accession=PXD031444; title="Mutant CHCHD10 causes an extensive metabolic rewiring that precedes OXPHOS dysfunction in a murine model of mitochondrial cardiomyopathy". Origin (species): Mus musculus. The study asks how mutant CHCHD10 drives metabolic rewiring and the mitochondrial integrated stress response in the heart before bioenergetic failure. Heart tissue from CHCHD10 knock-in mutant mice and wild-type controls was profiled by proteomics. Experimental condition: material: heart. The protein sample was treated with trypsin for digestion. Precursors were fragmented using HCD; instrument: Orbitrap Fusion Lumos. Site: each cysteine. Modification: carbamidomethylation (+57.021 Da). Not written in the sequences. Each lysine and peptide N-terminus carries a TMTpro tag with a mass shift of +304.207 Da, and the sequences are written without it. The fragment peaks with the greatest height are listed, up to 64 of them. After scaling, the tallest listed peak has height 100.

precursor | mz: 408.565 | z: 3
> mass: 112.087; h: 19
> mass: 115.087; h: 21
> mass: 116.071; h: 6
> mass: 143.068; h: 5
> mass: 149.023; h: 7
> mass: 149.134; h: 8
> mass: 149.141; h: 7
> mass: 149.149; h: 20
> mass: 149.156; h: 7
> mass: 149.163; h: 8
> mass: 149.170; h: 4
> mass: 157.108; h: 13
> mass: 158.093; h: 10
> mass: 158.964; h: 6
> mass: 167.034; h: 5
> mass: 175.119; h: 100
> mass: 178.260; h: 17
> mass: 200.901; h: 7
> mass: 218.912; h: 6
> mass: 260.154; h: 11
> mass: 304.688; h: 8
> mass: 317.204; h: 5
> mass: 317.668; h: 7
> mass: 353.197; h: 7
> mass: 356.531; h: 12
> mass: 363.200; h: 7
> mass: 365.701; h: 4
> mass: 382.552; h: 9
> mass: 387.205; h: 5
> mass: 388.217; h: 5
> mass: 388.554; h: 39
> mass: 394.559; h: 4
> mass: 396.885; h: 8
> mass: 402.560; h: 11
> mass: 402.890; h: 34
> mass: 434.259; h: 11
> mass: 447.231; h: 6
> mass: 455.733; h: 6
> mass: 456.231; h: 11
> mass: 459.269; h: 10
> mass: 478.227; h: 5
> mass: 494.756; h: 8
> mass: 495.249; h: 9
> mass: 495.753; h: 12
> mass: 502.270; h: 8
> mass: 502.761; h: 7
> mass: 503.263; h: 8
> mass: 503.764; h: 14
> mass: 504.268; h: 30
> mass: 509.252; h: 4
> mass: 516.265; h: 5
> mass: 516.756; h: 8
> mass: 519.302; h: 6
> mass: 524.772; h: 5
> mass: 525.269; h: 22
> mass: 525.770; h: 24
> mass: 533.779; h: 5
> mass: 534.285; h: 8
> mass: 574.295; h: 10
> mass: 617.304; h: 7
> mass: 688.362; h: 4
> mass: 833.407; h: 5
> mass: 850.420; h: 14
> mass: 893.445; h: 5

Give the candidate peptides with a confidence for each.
{"ERDTSRR": "98%"}

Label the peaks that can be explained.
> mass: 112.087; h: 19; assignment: R-NH3 immonium
> mass: 115.087; h: 21; assignment: ?
> mass: 116.071; h: 6; assignment: ?
> mass: 143.068; h: 5; assignment: ?
> mass: 149.023; h: 7; assignment: ?
> mass: 149.134; h: 8; assignment: ?
> mass: 149.141; h: 7; assignment: ?
> mass: 149.149; h: 20; assignment: ?
> mass: 149.156; h: 7; assignment: ?
> mass: 149.163; h: 8; assignment: ?
> mass: 149.170; h: 4; assignment: ?
> mass: 157.108; h: 13; assignment: y(1)-H2O
> mass: 158.093; h: 10; assignment: y(1)-NH3
> mass: 158.964; h: 6; assignment: ?
> mass: 167.034; h: 5; assignment: ?
> mass: 175.119; h: 100; assignment: y(1)
> mass: 178.260; h: 17; assignment: ?
> mass: 200.901; h: 7; assignment: ?
> mass: 218.912; h: 6; assignment: ?
> mass: 260.154; h: 11; assignment: y(4)(2+)
> mass: 304.688; h: 8; assignment: ?
> mass: 317.204; h: 5; assignment: ?
> mass: 317.668; h: 7; assignment: y(5)(2+)
> mass: 353.197; h: 7; assignment: b(3)(2+)
> mass: 356.531; h: 12; assignment: ?
> mass: 363.200; h: 7; assignment: ?
> mass: 365.701; h: 4; assignment: ?
> mass: 382.552; h: 9; assignment: ?
> mass: 387.205; h: 5; assignment: y(6)-NH3(2+)
> mass: 388.217; h: 5; assignment: ?
> mass: 388.554; h: 39; assignment: ?
> mass: 394.559; h: 4; assignment: ?
> mass: 396.885; h: 8; assignment: ?
> mass: 402.560; h: 11; assignment: precursor-H2O(3+)
> mass: 402.890; h: 34; assignment: precursor-NH3(3+)
> mass: 434.259; h: 11; assignment: b(1)
> mass: 447.231; h: 6; assignment: ?
> mass: 455.733; h: 6; assignment: ?
> mass: 456.231; h: 11; assignment: ?
> mass: 459.269; h: 10; assignment: ?
> mass: 478.227; h: 5; assignment: ?
> mass: 494.756; h: 8; assignment: ?
> mass: 495.249; h: 9; assignment: ?
> mass: 495.753; h: 12; assignment: ?
> mass: 502.270; h: 8; assignment: y(4)-NH3
> mass: 502.761; h: 7; assignment: ?
> mass: 503.263; h: 8; assignment: ?
> mass: 503.764; h: 14; assignment: ?
> mass: 504.268; h: 30; assignment: ?
> mass: 509.252; h: 4; assignment: ?
> mass: 516.265; h: 5; assignment: ?
> mass: 516.756; h: 8; assignment: ?
> mass: 519.302; h: 6; assignment: y(4)
> mass: 524.772; h: 5; assignment: ?
> mass: 525.269; h: 22; assignment: ?
> mass: 525.770; h: 24; assignment: ?
> mass: 533.779; h: 5; assignment: ?
> mass: 534.285; h: 8; assignment: ?
> mass: 574.295; h: 10; assignment: ?
> mass: 617.304; h: 7; assignment: y(5)-NH3
> mass: 688.362; h: 4; assignment: b(3)-NH3
> mass: 833.407; h: 5; assignment: ?
> mass: 850.420; h: 14; assignment: ?
> mass: 893.445; h: 5; assignment: ?